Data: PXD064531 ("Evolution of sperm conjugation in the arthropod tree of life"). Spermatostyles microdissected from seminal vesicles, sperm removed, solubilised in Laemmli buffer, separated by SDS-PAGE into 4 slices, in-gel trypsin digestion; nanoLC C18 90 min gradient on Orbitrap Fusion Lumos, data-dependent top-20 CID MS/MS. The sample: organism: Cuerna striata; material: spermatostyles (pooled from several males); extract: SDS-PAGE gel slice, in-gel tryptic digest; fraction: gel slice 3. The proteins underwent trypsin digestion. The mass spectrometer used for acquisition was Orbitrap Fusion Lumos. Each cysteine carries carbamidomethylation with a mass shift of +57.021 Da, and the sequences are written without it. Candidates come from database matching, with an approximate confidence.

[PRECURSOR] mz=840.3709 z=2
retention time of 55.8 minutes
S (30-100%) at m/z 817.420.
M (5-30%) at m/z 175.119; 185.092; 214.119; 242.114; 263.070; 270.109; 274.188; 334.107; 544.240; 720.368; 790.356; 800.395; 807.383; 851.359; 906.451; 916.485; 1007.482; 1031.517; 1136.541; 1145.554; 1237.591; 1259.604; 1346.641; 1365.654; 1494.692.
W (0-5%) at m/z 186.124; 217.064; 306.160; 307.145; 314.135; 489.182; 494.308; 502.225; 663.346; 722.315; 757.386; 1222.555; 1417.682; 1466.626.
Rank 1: M[Oxidation]DASNNDVPGPYEVR
Confidence in the match: 0.99
Formula: C69H106N20O27S
Matched intensity: 61%
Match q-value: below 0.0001
Stretches of unproven order: M1-D2, P11-E13
Identified fragments: 175.119: y1 | 263.070: b2 | 270.109: b3-CH4SO | 274.188: y2 | 334.107: b3 | 544.240: PGPYE internal | 663.346: y5 | 720.368: y6 | 800.395: y7-NH3 | 817.420: y7 | 916.485: y8 | 1031.517: y9 | 1145.554: y10 | 1259.604: y11 | 1346.641: y12 | 1417.682: y13